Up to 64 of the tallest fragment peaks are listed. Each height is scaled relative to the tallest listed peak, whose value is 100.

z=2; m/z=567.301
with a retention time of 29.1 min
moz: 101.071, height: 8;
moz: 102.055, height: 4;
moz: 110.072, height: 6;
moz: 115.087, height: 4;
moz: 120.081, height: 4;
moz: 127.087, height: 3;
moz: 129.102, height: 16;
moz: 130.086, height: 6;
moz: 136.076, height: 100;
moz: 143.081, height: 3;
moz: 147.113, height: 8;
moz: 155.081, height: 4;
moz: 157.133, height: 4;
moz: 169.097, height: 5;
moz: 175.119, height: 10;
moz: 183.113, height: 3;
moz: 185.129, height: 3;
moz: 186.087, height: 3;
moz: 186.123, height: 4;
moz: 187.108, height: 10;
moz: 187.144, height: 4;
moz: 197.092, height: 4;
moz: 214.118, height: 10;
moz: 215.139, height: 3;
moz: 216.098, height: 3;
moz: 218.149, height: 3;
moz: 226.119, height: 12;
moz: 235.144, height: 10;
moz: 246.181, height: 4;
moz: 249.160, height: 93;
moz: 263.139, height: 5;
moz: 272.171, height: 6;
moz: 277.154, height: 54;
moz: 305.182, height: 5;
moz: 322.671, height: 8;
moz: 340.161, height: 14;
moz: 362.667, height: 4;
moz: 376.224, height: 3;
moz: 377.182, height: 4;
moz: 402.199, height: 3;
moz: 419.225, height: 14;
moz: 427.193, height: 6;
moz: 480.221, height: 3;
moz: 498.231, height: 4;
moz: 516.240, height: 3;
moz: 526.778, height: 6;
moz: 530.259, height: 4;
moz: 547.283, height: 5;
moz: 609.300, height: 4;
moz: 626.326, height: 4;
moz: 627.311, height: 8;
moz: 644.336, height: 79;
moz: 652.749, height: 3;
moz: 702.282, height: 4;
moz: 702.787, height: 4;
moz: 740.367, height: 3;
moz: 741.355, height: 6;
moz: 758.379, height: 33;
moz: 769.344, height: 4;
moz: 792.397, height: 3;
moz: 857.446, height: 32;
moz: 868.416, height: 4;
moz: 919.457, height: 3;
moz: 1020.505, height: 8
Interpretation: LYVNPQNSAK
Est. probability: 99%
Mods: none
Elemental formula: C50H80N14O16
Cleavages seen: 9 of 9
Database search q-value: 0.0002
From protein: Splicing factor U2af 38 kDa subunit (U2af38, Q94535)
Residues: 51-60
Protein's organism: Drosophila melanogaster
Observed mass: 1132.587 Da
Ions assigned:
101.071  immonium Q
129.102  y1-H2O
130.086  y1-NH3
136.076  immonium Y
147.113  y1
186.123  int. VN-CO
214.118  int. VN
218.149  y2
226.119  int. PQ
235.144  int. YV-CO
249.160  a2
263.139  int. YV
277.154  b2
305.182  y3
322.671  y6++
340.161  int. NPQ
376.224  b3
377.182  int. YVN
402.199  y4-NH3
419.225  y4
427.193  int. PQNS
498.231  int. PQNSA
530.259  y5-NH3
547.283  y5
626.326  y6-H2O
627.311  y6-NH3
644.336  y6
740.367  y7-H2O
741.355  y7-NH3
758.379  y7
857.446  y8
1020.505  y9

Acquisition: The sample was taken from Drosophila melanogaster. Proteolytic enzyme: trypsin. The peptide ions were fragmented by HCD; the mass spectrometer was Q Exactive.